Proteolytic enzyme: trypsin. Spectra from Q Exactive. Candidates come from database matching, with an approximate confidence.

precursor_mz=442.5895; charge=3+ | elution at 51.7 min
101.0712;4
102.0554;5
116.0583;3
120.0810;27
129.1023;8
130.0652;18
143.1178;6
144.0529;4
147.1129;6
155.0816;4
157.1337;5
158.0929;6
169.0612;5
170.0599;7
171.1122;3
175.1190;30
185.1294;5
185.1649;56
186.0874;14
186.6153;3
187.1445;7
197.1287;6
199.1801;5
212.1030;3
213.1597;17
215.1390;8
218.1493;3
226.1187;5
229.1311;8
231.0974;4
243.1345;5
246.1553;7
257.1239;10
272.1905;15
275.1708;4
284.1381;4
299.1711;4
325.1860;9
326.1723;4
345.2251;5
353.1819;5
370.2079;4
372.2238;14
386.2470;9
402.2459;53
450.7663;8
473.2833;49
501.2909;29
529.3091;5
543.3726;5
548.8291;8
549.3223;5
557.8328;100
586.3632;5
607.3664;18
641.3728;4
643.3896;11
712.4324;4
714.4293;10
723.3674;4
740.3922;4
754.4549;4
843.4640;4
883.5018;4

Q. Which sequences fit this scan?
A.
  ANALLEAGLAGVAR (99%)

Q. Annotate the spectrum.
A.
y1: 175.1190
y2: 246.1553
y3: 345.2251
y4: 402.2459
y5: 473.2833
y6: 586.3632
y7: 643.3896
y8: 714.4293
y9: 843.4640
b2: 186.0874
b3: 257.1239
b4: 370.2079
b8: 740.3922
b2-17: 169.0612
b4-17: 353.1819
b8-17: 723.3674
a2: 158.0929
a3: 229.1311
internal-NAL: 299.1711
immonium E: 102.0554

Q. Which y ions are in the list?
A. y1, y2, y3, y4, y5, y6, y7, y8 and y9.

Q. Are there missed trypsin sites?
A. Missed sites: 0.

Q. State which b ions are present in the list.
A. b2, b3, b4 and b8.

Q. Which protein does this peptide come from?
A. Phosphoglucomutase (pgm, Q0RPE8), residues 187 to 200.